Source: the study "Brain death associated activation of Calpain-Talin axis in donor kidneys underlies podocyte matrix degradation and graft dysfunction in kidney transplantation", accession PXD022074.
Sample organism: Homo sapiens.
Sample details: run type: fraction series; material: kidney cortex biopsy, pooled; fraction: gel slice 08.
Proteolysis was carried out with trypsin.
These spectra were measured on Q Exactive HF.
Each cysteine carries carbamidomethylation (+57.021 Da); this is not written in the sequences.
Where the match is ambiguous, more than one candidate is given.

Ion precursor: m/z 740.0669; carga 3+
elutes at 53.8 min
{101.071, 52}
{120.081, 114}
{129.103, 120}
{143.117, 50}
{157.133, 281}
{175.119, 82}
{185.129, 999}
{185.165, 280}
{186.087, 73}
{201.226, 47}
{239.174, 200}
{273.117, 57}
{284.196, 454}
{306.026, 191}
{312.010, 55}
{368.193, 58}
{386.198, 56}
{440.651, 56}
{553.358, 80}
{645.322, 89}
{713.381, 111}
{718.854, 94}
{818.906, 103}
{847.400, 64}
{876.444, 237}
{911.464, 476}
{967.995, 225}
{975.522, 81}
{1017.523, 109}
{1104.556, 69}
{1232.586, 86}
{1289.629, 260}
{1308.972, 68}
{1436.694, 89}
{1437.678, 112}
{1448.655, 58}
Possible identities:
* IAVIGQSLFGQEVYCHLRK	99%
Modified residues: only the fixed ones
Molecular formula: C100H160N28O27S
Calculated mass: 2217.1728 Da
Precursor mass error: +2.7 ppm
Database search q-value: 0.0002
Protein: Cytosolic 10-formyltetrahydrofolate dehydrogenase (ALDH1L1, O75891)
Position in protein: 3-21
Precursor neutral mass: 2217.179 Da
Fragment annotation: 101.071 Imm-Q, 120.081 Imm-F, 129.103 y1-H2O, 157.133 a2, 185.129 b2, 186.087 int GQ, 273.117 int GQS, 284.196 b3, 553.358 y4, 645.322 y10(2+), 713.381 y5, 718.854 y11(2+), 818.906 y13(2+), 876.444 y6, 911.464 y15(2+), 967.995 y16(2+), 975.522 y7, 1017.523 y17(2+), 1104.556 y8, 1289.629 y10, 1436.694 y11